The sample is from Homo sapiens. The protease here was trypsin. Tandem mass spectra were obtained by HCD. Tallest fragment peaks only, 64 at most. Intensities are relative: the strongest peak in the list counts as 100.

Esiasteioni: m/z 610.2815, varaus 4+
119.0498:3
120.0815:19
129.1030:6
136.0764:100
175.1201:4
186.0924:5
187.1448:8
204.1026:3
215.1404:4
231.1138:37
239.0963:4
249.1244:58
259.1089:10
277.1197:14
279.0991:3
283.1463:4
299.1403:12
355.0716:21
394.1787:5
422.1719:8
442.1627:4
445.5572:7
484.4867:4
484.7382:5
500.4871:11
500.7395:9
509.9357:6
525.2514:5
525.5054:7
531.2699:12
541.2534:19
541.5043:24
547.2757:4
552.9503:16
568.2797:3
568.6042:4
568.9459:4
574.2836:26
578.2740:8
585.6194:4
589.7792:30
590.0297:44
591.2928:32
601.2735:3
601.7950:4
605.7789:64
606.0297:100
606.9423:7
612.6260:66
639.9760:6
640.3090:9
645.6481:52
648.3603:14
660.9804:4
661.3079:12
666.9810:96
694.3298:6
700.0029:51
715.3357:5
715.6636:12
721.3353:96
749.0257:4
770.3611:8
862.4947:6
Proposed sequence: EFYYDEKEIEREREEM[Oxidation]AR
Est. probability: 90%
PTMs: oxidation on M16
Formula: C104H156N28O38S
Mass error: +4.6 ppm
Share of listed intensity explained: 61%
Bond coverage: 8 of 17
Organism: Homo sapiens
Residues the ladder does not order: K7-E8, I9-A17
Labelled peaks:
ion	m/z
y1	175.1201
y10^3	445.5572
y12^3	531.2699
y13^3	574.2836
y14^3	612.6260
y15^3	666.9810
y15^4	500.4871
y16^3	721.3353
y16^4	541.2534
y17^3	770.3611
b2	277.1197
b2-H2O	259.1089
b3-H2O	422.1719
a2	249.1244
prec-H2O^4	605.7789
prec-NH3^4	606.0297
internal-YD	279.0991
internal-YYD	442.1627
immonium F	120.0815
immonium Y	136.0764
y15^4 isotope	500.7395
y16^4 isotope	541.5043